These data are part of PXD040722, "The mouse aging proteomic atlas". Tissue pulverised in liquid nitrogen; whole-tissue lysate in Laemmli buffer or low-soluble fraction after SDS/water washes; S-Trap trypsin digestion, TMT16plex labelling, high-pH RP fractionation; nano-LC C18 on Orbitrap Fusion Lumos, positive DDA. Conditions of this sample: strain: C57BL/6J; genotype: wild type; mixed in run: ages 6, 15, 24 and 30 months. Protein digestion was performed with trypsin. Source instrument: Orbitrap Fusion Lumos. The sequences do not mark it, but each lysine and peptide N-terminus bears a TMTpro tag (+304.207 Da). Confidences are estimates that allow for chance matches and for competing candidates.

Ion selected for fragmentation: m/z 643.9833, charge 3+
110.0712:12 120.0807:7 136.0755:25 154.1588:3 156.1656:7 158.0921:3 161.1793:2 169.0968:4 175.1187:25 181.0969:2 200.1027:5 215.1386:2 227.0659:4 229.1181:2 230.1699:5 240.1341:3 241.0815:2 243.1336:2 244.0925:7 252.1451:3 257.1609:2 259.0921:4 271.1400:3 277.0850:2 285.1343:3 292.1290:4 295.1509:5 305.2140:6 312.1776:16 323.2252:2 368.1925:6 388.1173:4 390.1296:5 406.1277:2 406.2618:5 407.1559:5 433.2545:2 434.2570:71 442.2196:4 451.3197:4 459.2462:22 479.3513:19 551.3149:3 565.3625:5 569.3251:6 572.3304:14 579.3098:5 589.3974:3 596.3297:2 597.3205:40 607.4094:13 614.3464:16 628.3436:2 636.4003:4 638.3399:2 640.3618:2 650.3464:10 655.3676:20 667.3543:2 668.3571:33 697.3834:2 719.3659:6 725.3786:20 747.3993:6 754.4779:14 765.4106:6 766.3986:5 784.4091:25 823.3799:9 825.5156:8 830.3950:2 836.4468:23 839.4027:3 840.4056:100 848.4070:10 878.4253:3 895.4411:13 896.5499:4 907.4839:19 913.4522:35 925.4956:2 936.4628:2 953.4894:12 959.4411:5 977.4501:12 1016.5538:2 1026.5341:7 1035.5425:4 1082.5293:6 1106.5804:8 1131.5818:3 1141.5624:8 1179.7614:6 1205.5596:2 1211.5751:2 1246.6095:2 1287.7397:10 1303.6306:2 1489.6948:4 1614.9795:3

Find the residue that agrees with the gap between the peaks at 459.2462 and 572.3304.
The interval measures 113.0842 and matches leucine or isoleucine (L/I), residue mass 113.0841.

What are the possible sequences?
{"EYQDIEEM[+15.9949]IFHR": "99%"}

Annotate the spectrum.
110.0712 (imm(H)) | 120.0807 (imm(F)) | 136.0755 (imm(Y)) | 158.0921 (y1-NH3) | 175.1187 (y1) | 215.1386 (internal-IE-CO) | 229.1181 (internal-DI) | 241.0815 (internal-EE-H2O) | 243.1336 (internal-IE) | 244.0925 (internal-QD) | 259.0921 (internal-EE) | 277.0850 (internal-EM[+15.9949]) | 285.1343 (internal-FH) | 292.1290 (internal-YQ) | 295.1509 (y2-NH3) | 305.2140 (tag ion) | 312.1776 (y2) | 388.1173 (internal-EEM[+15.9949]-H2O) | 406.1277 (internal-EEM[+15.9949]) | 406.2618 (a1) | 407.1559 (internal-YQD) | 434.2570 (b1) | 442.2196 (y3-NH3) | 459.2462 (y3) | 569.3251 (a2) | 572.3304 (y4) | 579.3098 (b2-H2O) | 597.3205 (b2) | 655.3676 (y5-CH4SO) | 697.3834 (a3) | 719.3659 (y5) | 725.3786 (b3) | 784.4091 (y6-CH4SO) | 823.3799 (b4-NH3) | 830.3950 (y6-H2O) | 840.4056 (b4) | 848.4070 (y6) | 913.4522 (y7-CH4SO) | 925.4956 (a5) | 936.4628 (b5-NH3) | 953.4894 (b5) | 959.4411 (y7-H2O) | 977.4501 (y7) | 1026.5341 (y8-CH4SO) | 1082.5293 (b6) | 1141.5624 (y9-CH4SO) | 1205.5596 (y9) | 1211.5751 (b7)